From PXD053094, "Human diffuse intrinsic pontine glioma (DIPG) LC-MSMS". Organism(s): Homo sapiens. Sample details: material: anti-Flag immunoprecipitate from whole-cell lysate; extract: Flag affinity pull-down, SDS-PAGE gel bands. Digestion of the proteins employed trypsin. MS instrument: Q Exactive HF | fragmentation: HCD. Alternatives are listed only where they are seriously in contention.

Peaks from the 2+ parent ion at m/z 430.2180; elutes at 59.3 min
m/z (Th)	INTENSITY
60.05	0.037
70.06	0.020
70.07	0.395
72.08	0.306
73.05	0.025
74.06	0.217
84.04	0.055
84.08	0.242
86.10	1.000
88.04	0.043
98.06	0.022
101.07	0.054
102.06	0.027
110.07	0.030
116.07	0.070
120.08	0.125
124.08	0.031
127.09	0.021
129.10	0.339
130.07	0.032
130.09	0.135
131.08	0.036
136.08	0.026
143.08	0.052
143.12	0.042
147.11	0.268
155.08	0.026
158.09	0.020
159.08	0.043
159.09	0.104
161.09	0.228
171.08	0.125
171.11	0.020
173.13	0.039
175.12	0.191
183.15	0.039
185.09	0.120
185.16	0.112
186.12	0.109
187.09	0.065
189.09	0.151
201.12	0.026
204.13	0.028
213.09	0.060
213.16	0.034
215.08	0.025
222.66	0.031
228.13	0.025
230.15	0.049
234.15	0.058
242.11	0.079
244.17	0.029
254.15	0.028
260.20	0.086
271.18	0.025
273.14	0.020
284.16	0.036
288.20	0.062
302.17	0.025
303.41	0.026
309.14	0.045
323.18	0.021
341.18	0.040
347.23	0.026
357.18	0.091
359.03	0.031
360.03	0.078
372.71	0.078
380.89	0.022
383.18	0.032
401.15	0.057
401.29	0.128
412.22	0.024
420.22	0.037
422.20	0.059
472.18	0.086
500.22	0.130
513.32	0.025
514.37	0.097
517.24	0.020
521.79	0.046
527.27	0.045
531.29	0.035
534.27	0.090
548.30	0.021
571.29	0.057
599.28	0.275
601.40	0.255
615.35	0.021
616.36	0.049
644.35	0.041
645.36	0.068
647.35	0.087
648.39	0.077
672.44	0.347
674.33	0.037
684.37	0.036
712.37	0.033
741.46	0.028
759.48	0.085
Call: DPLNWSK
Confidence in the match: 99%
Elemental formula: C39H58N10O12 | Theoretical neutral mass: 858.4236 Da | Mass error: -2.5 ppm | Explained intensity: 36% | Backbone bonds with an ion: 6 of 6 | Protein: Elongator complex protein 5 (ELP5, Q8TE02) | Location: 72-78 | Taxon: Homo sapiens
Peak identities: 60.05 -> S immonium | 70.07 -> P immonium | 84.08 -> K-NH3 immonium | 86.10 -> L/I immonium | 88.04 -> a1 | 129.10 -> y1-H2O | 130.09 -> y1-NH3 | 147.11 -> y1 | 159.09 -> W immonium | 185.09 -> a2 | 213.09 -> b2 | 234.15 -> y2 | 372.71 -> y6^2 | 420.22 -> y3 | 517.24 -> y4-NH3 | 534.27 -> y4 | 647.35 -> y5